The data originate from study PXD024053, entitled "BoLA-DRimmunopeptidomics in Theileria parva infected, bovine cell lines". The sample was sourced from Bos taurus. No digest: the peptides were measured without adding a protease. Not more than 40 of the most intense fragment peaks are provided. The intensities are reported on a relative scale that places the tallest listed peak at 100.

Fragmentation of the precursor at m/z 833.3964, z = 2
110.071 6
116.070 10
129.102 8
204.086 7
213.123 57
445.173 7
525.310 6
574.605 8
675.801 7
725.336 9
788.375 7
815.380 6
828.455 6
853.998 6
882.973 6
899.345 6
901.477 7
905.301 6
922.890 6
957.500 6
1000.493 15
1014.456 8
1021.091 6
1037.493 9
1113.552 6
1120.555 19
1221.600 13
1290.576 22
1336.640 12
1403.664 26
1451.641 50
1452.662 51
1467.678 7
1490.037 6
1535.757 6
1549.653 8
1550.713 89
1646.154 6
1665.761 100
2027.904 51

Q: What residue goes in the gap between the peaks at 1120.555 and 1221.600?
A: Difference 101.045, in line with threonine (T) (residue mass 101.048).

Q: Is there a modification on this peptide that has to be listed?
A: No modifications to list.

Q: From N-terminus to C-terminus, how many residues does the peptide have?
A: 14 residues long.

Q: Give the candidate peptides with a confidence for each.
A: TPMDTYETLNREVP
Chance of being right: 99%

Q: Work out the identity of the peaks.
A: y1 = 116.070, y7 = 828.455, y8 = 957.500, y9 = 1120.555, y10 = 1221.600, y11 = 1336.640, y12 = 1467.678, b4 = 445.173, b12 = 1451.641, b13 = 1550.713, y12-H2O(2+) = 725.336

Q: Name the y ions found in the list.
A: y1, y7, y8, y9, y10, y11 and y12.